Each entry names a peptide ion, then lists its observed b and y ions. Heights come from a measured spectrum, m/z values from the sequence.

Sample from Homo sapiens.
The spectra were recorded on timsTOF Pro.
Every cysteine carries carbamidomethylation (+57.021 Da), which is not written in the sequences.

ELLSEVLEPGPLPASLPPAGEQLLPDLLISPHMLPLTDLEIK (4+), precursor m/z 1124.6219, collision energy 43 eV
1172.660/34 [y10]
913.488/28 [b8]
784.445/56 [b7]
671.361/62 [b6]
572.293/41 [b5]
389.239/100 [y3]

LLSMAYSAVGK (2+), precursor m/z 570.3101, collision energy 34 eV
913.445/100 [y9]
826.413/65 [y8]
695.372/50 [y7]
624.335/53 [y6]
314.207/46 [b3]
303.203/61 [y3]

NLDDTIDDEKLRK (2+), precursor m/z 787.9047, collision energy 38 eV
1347.675/100 [y11]
1272.595/54 [b11]
1232.648/31 [y10]
1117.621/34 [y9]
1016.573/38 [y8]
903.489/85 [y7]
788.462/34 [y6]
673.436/71 [y5]
559.236/47 [b5]
544.393/49 [y4]
303.214/97 [y2]

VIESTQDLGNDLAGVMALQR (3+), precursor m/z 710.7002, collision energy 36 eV
1357.726/4 [y13]
1244.642/2 [y12]
1172.543/13 [b11]
1073.577/2 [y10]
1057.516/5 [b10]
958.550/4 [y9]
943.473/6 [b9]
886.452/9 [b8]
851.433/5 [y16++]
845.466/39 [y8]
774.429/100 [y7]
773.368/10 [b7]
717.408/11 [y6]
658.341/10 [b6]
618.339/47 [y5]
594.314/5 [y11++]
487.299/19 [y4]
429.234/8 [b4]
416.262/10 [y3]
359.207/8 [y6++]
303.178/9 [y2]

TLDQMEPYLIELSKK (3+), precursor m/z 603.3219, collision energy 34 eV
1091.508/38 [b9]
1090.651/19 [y9]
993.598/64 [y8]
830.535/73 [y7]
815.360/31 [b7]
718.308/69 [b6]
717.451/69 [y6]
610.350/81 [y10++]
604.366/33 [y5]
589.265/69 [b5]
475.324/21 [y4]
458.225/57 [b4]
362.240/100 [y3]
330.166/90 [b3]

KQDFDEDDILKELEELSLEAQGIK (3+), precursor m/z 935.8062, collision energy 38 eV
1275.129/52 [y22++]
1273.611/26 [b22++]
1245.100/54 [b21++]
1219.548/24 [b10]
1216.642/25 [y11]
1181.071/39 [b20++]
1145.552/87 [b19++]
1106.464/24 [b9]
1087.599/17 [y10]
993.380/52 [b8]
980.973/70 [b16++]
964.533/83 [y17++]
958.557/23 [y9]
924.431/65 [b15++]
845.473/55 [y8]
793.935/100 [y14++]
763.326/33 [b6]
738.846/68 [b12++]
645.357/52 [y6]
634.283/23 [b5]
519.256/59 [b4]
516.314/64 [y5]
445.277/55 [y4]

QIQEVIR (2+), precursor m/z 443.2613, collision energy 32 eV
711.404/59 [b6]
644.373/60 [y5]
516.314/64 [y4]
387.271/100 [y3]
288.203/88 [y2]

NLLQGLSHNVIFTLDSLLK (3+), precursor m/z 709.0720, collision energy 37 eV
1262.735/62 [y11]
1189.669/65 [b11]
1148.693/46 [y10]
1076.585/47 [b10]
1049.624/56 [y9]
977.516/47 [b9]
949.541/88 [y17++]
936.540/75 [y8]
892.999/52 [y16++]
863.473/49 [b8]
833.452/37 [b15++]
828.970/67 [y15++]
800.459/48 [y14++]
789.472/80 [y7]
743.917/40 [y13++]
726.414/40 [b7]
688.424/73 [y6]
575.340/65 [y5]
538.796/100 [b10++]
526.298/52 [b5]
489.262/21 [b9++]
460.313/91 [y4]
341.218/80 [b3]
228.134/42 [b2]

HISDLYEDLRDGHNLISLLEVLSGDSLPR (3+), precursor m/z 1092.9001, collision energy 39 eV
1072.563/55 [y10]
1046.526/100 [b18++]
932.020/66 [y17++]
889.926/69 [b15++]
844.452/70 [y8]
731.368/63 [y7]
644.336/62 [y6]
453.209/92 [b4]

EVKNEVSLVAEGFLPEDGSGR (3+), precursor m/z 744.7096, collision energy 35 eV
1234.570/14 [y12]
1163.533/34 [y11]
977.469/22 [y9]
899.483/41 [b8]
830.400/38 [y8]
786.399/17 [b7]
717.316/100 [y7]
699.367/41 [b6]
628.330/25 [b12++]
620.263/28 [y6]
535.298/22 [b10++]
499.779/48 [b9++]
491.221/28 [y5]
376.194/22 [y4]

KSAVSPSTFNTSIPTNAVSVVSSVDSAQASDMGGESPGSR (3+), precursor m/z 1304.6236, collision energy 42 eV
1120.563/94 [b11]
1019.516/94 [b10]
995.018/59 [b20++]
992.410/91 [y10]
905.473/82 [b9]
503.257/100 [y5]
416.225/59 [y4]